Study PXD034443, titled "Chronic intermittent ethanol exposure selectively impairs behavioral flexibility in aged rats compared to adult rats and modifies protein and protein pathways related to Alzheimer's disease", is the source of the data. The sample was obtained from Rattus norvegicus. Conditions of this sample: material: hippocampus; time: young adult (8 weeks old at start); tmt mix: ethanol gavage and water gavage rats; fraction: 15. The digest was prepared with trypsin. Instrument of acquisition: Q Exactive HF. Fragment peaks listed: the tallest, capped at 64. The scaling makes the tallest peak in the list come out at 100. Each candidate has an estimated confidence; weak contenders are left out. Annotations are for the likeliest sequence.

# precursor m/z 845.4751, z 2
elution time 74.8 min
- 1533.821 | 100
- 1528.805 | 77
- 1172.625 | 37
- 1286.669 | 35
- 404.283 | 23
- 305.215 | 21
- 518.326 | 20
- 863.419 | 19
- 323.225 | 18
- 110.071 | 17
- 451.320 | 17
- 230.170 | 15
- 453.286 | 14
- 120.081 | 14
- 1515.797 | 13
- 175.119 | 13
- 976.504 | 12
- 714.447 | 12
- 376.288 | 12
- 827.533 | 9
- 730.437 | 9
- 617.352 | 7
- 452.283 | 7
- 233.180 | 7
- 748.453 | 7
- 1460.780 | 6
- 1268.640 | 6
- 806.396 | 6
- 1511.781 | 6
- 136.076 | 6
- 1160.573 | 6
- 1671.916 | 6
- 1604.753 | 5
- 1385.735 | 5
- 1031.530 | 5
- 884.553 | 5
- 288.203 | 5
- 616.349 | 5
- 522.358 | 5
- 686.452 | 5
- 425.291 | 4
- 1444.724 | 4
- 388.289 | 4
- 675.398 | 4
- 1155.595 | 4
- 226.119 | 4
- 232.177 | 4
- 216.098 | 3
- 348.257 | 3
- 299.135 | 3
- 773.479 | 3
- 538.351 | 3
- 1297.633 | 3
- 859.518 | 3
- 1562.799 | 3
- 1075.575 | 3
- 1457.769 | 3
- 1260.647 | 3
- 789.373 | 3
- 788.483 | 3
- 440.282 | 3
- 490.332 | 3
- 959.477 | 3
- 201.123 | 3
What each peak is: 175.119 = y1 +R, 806.396 = y6, 863.419 = y7 +G, 976.504 = y8 +L, 1075.575 = y9 +V, 1172.625 = y10 +P, 1286.669 = y11 +N, 404.283 = b1 +[TMTpro]-V, 518.326 = b2 +N, 714.447 = b4 +PV, 827.533 = b5 +L, 884.553 = b6 +G, 789.373 = y6-17, 959.477 = y8-17, 1155.595 = y10-17, 376.288 = a1, 490.332 = a2, 686.452 = a4, 120.081 = immonium F, 305.215 = intact tag
Peptide: [TMTpro]-VNPVLGPQMFQR
Match confidence: almost certain, 99%
Modifications: a TMTpro tag on the N-terminus
Monoisotopic mass: 1688.9357 Da
Error: -0.0 ppm
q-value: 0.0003
Observed mass: 1688.936 Da